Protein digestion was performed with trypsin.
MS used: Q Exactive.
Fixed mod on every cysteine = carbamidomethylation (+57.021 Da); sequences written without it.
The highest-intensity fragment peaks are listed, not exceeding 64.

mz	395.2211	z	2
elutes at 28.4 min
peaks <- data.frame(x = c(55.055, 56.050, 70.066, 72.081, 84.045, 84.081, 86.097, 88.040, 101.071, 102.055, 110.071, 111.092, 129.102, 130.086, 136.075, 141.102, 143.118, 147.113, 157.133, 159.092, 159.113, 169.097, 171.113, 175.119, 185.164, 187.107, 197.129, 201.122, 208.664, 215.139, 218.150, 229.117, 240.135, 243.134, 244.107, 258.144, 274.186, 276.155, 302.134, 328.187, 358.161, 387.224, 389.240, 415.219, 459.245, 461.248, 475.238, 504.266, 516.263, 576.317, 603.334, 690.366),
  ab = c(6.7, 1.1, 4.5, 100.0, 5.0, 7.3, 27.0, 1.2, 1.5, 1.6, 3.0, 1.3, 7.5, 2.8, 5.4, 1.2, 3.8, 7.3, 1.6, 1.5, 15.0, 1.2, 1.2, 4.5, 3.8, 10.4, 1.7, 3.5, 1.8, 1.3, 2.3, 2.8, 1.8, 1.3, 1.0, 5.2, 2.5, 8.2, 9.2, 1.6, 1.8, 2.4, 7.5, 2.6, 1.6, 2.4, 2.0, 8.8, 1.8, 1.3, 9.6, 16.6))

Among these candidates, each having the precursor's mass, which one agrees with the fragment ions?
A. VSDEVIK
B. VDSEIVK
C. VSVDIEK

The answer is C. Matched ions (b and y): 5 for A, 3 for B and 7 for C.

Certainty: almost certain
Assignments:
ion	m/z
imm(V)	72.081
imm(E-18)	84.045
imm(K-17)	84.081
imm(L/I)	86.097
imm(D)	88.040
imm(E)	102.055
y1-18	129.102
y1-17	130.086
y1	147.113
a2	159.113
b2-18	169.097
b2	187.107
internal DI-28	201.122
internal IE-28	215.139
internal DI	229.117
internal IE	243.134
y2-18	258.144
y2	276.155
internal SVD	302.134
internal VDI	328.187
internal DIE	358.161
y3	389.240
internal SVDI	415.219
y4	504.266
y5	603.334
y6	690.366